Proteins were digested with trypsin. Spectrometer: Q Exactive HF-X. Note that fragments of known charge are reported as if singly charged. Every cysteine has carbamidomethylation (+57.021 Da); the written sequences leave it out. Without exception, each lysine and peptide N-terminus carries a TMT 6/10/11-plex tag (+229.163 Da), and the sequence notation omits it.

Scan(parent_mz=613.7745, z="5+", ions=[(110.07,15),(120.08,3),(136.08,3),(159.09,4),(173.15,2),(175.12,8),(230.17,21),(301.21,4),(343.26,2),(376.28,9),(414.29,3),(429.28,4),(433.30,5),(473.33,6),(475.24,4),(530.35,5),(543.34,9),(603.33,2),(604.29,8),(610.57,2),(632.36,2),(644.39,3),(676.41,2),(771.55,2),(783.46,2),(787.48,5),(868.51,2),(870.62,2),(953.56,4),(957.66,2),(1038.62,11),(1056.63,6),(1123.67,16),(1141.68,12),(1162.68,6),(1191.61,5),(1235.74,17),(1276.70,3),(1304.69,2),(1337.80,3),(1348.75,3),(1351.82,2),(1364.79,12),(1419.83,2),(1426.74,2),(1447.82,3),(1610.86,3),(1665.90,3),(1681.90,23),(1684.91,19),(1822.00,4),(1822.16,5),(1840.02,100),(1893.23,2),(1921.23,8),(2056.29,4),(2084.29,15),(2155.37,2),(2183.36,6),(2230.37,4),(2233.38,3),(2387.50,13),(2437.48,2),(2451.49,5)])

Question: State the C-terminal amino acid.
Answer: K, lysine.

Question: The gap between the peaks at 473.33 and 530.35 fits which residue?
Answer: The gap equals 57.02 and corresponds to glycine (G), which has a residue mass of 57.02.

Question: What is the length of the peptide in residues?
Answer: It has 20 residues.

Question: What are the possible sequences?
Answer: ALGISHAKDKLVYVHTNGPK
Assignment confidence: almost certain, 99%

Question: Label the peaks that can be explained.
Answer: 230.17 (cleaved tag), 2084.29 (b13), 110.07 (Imm-H), 376.28 (y1), 1921.23 (b12), 2183.36 (b14), 473.33 (y2), 1822.16 (b11), 530.35 (y3), 2056.29 (a13), 301.21 (b1), 414.29 (b2), 644.39 (y4), 136.08 (Imm-Y), 2155.37 (a14), 1351.82 (b9), 676.41 (b9 2+), 1893.23 (a12)